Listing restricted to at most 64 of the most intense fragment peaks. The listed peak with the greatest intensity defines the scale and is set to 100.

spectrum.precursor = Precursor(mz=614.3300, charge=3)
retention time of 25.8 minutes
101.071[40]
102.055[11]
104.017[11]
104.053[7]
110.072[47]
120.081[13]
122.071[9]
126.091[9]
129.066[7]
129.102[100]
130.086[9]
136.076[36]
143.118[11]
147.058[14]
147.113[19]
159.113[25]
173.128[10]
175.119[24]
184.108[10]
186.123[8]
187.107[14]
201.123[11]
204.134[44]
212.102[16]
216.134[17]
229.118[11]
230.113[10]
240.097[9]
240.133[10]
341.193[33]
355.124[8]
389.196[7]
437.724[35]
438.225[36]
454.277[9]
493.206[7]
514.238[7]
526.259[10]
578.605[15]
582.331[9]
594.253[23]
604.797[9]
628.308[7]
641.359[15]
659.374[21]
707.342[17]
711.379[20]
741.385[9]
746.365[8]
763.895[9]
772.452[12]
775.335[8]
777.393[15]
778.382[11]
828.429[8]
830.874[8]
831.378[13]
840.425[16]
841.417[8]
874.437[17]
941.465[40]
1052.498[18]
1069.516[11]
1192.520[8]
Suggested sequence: VSKGSISIQTEEQIHGK (99%)
Modified residues: none
Monoisotopic mass: 1839.9690 Da
Precursor error: -0.5 ppm
Matched intensity: 50%
Protein match: Semenogelin-2 (SEMG2, Q02383)
Location: 369-385
Taxon: Homo sapiens
Order not fixed by the main ion series: V1-S2, G4-S7
Fragment assignments: y1 = 147.113; y2 = 204.134; y3 = 341.193; y4 = 454.277; y5 = 582.331; y6 = 711.379; y7 = 840.425; y8 = 941.465; y9 = 1069.516; y14^2 = 763.895; b2 = 187.107; b7 = 659.374; b8 = 772.452; y1-18 = 129.102; y1-17 = 130.086; y2-18 = 186.123; y9-17 = 1052.498; y9-18^2 = 526.259; b7-18 = 641.359; a2 = 159.113; Q immonium = 101.071; E immonium = 102.055; H immonium = 110.072

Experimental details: The origin of the sample is Homo sapiens. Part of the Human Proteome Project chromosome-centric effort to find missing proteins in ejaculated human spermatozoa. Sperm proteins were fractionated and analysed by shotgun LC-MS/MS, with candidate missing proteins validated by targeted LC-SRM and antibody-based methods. Sample details: material: ejaculated spermatozoa. Fragmented using HCD.